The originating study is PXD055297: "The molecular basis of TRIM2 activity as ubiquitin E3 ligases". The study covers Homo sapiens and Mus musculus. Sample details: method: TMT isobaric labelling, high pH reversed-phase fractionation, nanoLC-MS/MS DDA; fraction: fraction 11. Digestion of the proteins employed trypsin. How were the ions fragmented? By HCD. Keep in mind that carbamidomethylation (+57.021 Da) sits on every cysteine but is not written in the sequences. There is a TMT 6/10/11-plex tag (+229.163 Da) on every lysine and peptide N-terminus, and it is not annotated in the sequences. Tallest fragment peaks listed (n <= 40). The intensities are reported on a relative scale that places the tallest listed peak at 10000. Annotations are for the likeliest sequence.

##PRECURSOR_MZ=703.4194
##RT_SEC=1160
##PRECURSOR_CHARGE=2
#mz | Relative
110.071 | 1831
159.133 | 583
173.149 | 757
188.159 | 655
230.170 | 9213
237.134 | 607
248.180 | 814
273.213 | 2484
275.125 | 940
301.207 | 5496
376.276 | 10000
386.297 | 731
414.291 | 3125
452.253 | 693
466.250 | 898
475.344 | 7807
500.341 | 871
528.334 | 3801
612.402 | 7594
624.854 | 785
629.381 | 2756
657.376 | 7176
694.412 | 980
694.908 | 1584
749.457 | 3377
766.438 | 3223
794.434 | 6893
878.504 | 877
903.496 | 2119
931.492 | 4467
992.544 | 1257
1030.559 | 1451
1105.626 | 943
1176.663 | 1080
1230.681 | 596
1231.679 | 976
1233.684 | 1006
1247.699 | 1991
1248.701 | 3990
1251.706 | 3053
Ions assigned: immonium H (110.07), cleaved tag (230.17), int HV (237.13), a1 (273.21), int HH (275.13), b1 (301.21), y1 (376.28), a2 (386.30), b2 (414.29), b6^2+ (466.25), y2 (475.34), a3 (500.34), b3 (528.33), y3 (612.40), a4 (629.38), b4 (657.38), prec-18^2+ (694.41), prec-17^2+ (694.91), y4 (749.46), a5 (766.44), b5 (794.43), y5 (878.50), a6 (903.50), b6 (931.49), y6 (992.54), b7 (1030.56), y7 (1105.63)
First choice: ALNEHHVK
How sure: very high
Modified residues: only the fixed ones | Calculated monoisotopic mass: 1404.8243 Da | Matched intensity: 84% | Taxon: Mus musculus | Measured neutral mass: 1404.824 Da | Order taken from the database: none